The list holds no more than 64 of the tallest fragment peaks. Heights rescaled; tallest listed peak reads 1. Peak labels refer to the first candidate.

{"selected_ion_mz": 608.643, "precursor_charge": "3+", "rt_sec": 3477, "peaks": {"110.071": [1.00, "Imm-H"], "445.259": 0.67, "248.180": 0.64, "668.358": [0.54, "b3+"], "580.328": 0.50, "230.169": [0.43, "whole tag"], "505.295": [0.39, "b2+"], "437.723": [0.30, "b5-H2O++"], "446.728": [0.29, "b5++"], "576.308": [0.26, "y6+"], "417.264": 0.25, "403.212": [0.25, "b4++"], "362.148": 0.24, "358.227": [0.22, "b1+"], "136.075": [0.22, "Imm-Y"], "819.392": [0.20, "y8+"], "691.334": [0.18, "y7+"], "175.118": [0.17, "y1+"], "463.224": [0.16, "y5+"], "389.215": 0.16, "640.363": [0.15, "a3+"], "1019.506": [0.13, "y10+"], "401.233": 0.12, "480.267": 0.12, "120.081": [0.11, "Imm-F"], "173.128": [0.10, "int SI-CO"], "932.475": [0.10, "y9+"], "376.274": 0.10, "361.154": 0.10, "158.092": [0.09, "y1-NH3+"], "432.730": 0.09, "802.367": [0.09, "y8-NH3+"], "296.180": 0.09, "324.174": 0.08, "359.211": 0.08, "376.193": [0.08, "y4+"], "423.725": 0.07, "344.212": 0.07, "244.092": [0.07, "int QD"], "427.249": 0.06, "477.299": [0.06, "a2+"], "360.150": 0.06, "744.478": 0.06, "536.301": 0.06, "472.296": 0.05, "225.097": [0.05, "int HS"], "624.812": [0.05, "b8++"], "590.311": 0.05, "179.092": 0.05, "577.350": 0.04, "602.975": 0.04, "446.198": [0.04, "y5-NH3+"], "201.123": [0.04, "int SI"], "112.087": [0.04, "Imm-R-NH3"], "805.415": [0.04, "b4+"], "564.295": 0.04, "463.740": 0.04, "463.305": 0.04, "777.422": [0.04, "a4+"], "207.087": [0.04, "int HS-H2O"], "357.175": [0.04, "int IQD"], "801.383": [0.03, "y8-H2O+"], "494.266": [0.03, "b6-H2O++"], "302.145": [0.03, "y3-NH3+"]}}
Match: [TMT6plex]-QFYHSIQDLSGGSR - firm
Calculated mass: 1822.9165 Da
Matched intensity: 61%
Cleavages seen: 11 of 13
Source protein: Serine/threonine-protein kinase A-Raf (Araf, P04627)
Protein positions: 153-166
Species: Mus musculus
Order not fixed by the main ion series: G11-S13

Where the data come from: The sample derives from Mus musculus. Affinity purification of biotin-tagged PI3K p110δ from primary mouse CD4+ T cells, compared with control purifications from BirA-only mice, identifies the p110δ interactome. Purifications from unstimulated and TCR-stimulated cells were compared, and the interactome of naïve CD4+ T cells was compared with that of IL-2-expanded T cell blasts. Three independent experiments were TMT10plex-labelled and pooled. The sample: material: CD4+ T cell blasts; extract: streptavidin affinity purification; mixed: p110δ-AviTag vs control pull-down, unstimulated vs TCR-stimulated. Enzymatic digestion was performed using trypsin. These are HCD spectra acquired on Q Exactive Plus.